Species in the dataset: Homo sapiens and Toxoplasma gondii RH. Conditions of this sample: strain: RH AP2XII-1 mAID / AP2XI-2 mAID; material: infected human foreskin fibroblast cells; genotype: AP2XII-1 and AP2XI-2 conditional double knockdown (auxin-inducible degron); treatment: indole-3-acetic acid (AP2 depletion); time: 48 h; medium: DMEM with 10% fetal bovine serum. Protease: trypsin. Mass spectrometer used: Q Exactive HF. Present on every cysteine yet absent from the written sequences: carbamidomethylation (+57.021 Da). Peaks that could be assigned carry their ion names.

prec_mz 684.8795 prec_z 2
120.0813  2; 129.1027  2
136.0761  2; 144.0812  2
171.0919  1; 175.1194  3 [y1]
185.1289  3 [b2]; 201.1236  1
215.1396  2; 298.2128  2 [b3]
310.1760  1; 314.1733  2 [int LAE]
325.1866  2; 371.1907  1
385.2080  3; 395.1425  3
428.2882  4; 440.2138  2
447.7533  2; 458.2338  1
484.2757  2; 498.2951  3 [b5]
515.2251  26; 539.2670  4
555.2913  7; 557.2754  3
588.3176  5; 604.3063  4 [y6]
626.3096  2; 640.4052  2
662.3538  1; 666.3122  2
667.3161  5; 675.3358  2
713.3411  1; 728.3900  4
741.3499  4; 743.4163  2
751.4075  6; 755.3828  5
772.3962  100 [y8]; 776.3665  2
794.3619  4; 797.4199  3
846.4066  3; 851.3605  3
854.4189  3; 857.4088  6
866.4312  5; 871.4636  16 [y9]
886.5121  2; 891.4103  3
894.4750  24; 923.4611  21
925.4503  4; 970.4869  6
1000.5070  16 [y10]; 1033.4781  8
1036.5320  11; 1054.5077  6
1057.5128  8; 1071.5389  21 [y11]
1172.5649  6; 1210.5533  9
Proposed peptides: {"ALLAEVPAPSASSR": "firm, 99%"}
Mods: none
Chemical formula: C59H101N17O20
Theoretical neutral mass: 1367.7409 Da
Precursor mass error: +2.6 ppm
Explained intensity: 40%
Backbone bonds with an ion: 7 of 13
Neutral mass: 1367.744 Da
Stretches of unproven order: A1-L2, P7-A8, P9-S13